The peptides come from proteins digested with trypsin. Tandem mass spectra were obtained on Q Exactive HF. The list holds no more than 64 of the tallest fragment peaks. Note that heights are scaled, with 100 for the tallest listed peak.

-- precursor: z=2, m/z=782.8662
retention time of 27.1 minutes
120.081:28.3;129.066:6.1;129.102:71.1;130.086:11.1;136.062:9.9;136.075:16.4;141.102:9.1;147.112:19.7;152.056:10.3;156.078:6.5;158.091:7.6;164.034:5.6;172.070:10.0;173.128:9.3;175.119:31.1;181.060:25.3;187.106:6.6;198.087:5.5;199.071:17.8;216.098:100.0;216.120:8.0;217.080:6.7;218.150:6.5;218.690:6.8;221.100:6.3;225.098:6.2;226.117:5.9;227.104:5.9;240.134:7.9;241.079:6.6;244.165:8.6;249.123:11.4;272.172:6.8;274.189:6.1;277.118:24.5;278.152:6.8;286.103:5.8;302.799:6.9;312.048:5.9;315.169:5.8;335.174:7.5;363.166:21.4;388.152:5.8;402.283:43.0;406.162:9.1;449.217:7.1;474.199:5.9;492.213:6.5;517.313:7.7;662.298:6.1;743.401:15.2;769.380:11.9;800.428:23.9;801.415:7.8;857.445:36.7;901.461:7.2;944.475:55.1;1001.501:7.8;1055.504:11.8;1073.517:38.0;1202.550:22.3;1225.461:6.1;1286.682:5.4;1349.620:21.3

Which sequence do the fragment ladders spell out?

The precursor is at m/z 782.8662, its charge is 2+, and its neutral mass is 1563.718 Da.

y series, C-terminal residue first, counted from water plus a proton (19.018):
y1 175.119: +156.101 = R
y2 274.189: +99.070 = V
y3 402.283: +128.094 = K
y4 517.313: +115.030 = D
y6 743.401: +226.088 = a gap that may be E + P (this step gives no order)
y7 800.428: +57.027 = G
y8 857.445: +57.017 = G
y9 944.475: +87.030 = S
y10 1073.517: +129.042 = E
y11 1202.550: +129.033 = E
y12 1349.620: +147.070 = F
Going from the last y ion to the whole peptide (MH+): 215.11 = a gap that may be N + T, or Q + S (this step gives no order)

Start at 1.007 (a proton) and follow the b series from the N-terminus:
b2 216.098: +215.091 = a gap that may be N + T, or Q + S (this step gives no order)
b3 363.166: +147.068 = F
b4 492.213: +129.047 = E

Together the steps give <gap 215.091>FEESGG<gap 226.088>DKVR, with each open stretch written as its mass.

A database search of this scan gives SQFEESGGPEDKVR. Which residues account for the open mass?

The gap of 215.091 is SQ, calculated 215.091.
The gap of 226.088 is PE, calculated 226.095.
Peptide mass: 1563.717 Da (calculated).

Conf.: confident
Assigned peaks: 216.098 -> b2; 944.475 -> y9; 402.283 -> y3; 1073.517 -> y10; 857.445 -> y8; 175.119 -> y1; 120.081 -> F immonium; 277.118 -> int(FE); 800.428 -> y7; 1202.550 -> y11; 363.166 -> b3; 1349.620 -> y12; 199.071 -> b2-NH3; 743.401 -> y6; 1055.504 -> y10-H2O; 249.123 -> int(FE-CO); 406.162 -> int(FEE); 517.313 -> y4; 158.091 -> y1-NH3; 335.174 -> a3; 217.080 -> int(ES); 492.213 -> b4; 274.189 -> y2; 227.104 -> int(PE); 474.199 -> b4-H2O; 388.152 -> int(FEE-H2O); 198.087 -> b2-H2O